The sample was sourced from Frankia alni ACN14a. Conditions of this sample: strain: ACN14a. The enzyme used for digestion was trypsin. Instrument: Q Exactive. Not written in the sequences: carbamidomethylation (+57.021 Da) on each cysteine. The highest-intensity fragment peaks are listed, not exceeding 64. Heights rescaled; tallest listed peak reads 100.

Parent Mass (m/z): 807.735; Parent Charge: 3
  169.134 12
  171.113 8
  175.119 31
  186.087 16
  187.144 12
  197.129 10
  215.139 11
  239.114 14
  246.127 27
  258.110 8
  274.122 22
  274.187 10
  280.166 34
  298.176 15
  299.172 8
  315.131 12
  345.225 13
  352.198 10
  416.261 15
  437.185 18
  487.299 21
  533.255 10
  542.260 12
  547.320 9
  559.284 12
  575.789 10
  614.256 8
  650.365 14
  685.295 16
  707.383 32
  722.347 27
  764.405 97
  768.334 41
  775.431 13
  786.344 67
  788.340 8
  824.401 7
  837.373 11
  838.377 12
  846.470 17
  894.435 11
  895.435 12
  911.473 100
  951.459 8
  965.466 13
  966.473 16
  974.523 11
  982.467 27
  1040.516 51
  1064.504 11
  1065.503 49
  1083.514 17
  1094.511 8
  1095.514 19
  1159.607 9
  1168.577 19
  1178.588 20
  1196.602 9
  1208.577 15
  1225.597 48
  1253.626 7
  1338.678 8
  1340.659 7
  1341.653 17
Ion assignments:
* 175.12 = y1
* 274.19 = y2
* 345.23 = y3
* 416.26 = y4
* 487.30 = y5
* 650.37 = y6
* 707.38 = y7
* 764.41 = y8
* 911.47 = y9
* 1040.52 = y10
* 1168.58 = y11
* 1225.60 = y12
* 1338.68 = y13
* 239.11 = b2
* 352.20 = b3
* 614.26 = b5
* 685.30 = b6
* 786.34 = b7
* 982.47 = b9
* 1083.51 = b10
* 542.26 = b10^2+
* 1196.60 = b11
* 1253.63 = b12
* 575.79 = y11-18^2+
* 1208.58 = y12-17
* 722.35 = b7-64
* 768.33 = b7-18
* 1065.50 = b10-18
* 533.26 = b10-18^2+
* 1178.59 = b11-18
* 169.13 = int PV-28
* 171.11 = int LG
* 186.09 = int GQ
* 187.14 = int TL-28
* 197.13 = int PV
* 215.14 = int TL
* 258.11 = int QE
* 280.17 = int TPV-18
* 298.18 = int TPV
* 299.17 = int LGQ
* 315.13 = int GQE
Possible peptides:
  THLM[Oxidation]DATPVTLGQEFGGYAAAVR (very high)
Modifications: oxidation on M4; Formula: C106H165N29O34S; Matched intensity: 76%; Cleavages seen: 19 of 22; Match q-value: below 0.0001; Protein: Fumarate hydratase class II (fumC, Q0RCP9); Protein positions: 200-222; Neutral mass: 2420.183 Da